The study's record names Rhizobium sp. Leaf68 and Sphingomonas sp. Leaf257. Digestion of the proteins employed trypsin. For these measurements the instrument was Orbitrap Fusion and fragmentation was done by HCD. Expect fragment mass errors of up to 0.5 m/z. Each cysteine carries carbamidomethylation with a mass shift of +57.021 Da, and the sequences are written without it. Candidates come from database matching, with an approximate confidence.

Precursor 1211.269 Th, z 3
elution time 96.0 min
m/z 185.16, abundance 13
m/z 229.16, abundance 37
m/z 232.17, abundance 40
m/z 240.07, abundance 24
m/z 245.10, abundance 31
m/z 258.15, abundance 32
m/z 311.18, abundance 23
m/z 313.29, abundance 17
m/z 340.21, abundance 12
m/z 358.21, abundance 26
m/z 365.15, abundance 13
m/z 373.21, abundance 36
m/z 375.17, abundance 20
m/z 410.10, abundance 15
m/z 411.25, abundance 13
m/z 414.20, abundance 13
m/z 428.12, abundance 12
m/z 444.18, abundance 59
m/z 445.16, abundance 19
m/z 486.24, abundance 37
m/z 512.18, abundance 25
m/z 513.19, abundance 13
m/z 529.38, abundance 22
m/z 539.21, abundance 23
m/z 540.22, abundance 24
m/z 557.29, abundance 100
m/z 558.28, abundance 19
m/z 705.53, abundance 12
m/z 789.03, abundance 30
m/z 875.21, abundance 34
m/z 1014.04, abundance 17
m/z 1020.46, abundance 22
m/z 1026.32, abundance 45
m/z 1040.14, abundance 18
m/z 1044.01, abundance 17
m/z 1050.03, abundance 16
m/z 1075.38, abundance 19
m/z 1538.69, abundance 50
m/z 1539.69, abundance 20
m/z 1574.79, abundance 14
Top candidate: LDEQAPTNTTTPTLATLDGN[Deamidated]RVTGFTPLPNFDGR
Confidence in the match: fair
Neutral mass: 3630.785 Da
Marked peaks:
- 232.17: y2
- 705.53: y6
- 789.03: y14(2+)
- 875.21: y16(2+)
- 1075.38: y20(2+)
- 1538.69: y29(2+)
- 1026.32: y29(3+)
- 229.16: b2
- 358.21: b3
- 486.24: b4
- 557.29: b5
- 340.21: b3-18
- 539.21: b5-18
- 540.22: b5-17
- 529.38: a5
- 558.28: b5 isotope